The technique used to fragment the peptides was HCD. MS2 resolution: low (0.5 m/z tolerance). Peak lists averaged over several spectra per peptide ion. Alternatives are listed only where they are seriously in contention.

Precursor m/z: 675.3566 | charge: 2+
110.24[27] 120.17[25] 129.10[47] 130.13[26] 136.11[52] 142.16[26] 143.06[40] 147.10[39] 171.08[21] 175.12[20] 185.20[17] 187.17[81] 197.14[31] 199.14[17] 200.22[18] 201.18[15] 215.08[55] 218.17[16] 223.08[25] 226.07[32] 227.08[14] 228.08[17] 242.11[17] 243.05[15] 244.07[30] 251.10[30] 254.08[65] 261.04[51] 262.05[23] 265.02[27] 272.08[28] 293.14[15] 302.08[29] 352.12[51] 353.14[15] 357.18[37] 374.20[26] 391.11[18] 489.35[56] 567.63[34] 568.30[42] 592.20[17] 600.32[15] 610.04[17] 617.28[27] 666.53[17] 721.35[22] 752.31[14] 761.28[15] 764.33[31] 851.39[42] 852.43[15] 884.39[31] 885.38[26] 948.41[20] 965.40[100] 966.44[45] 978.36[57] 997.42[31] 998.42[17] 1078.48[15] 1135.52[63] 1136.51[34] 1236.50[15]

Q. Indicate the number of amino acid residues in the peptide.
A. The peptide is 12 residues long.

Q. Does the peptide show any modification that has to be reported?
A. Nope.

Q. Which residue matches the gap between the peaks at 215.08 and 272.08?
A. Gap 57.00: glycine (G), residue mass 57.02.

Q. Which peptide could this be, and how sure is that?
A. LTGINSFQDINK
Estimated probability: 99%
Runners-up: none close

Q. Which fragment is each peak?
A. {"965.40": "y8", "187.17": "a2", "254.08": "b3-H2O", "1135.52": "y10", "489.35": "y4", "215.08": "b2", "261.04": "y2", "129.10": "y1-H2O", "966.44": "y8 13C", "851.39": "y7", "568.30": "y10^2 or b6-H2O", "147.10": "y1", "357.18": "a4 or y3-NH3", "1136.51": "y10 13C", "197.14": "b2-H2O", "764.33": "y6", "244.07": "a3", "272.08": "b3", "617.28": "y5", "374.20": "y3", "120.17": "imm(F)", "948.41": "y8-NH3 or a9", "666.53": "parent-H2O^2", "852.43": "y7 13C", "600.32": "y5-NH3", "1236.50": "y11", "1078.48": "y9"}

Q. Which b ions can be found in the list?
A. b2 and b3.

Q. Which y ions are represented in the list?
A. y1, y2, y3, y4, y5, y6, y7, y8, y9, y10 and y11.

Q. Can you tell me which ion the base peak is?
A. m/z 965.40 is identified as y8, representing the last 8 residues (NSFQDINK), charge 1+.

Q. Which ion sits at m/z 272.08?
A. That's b3 at m/z 272.08, in other words the first 3 residues (LTG), charge 1+.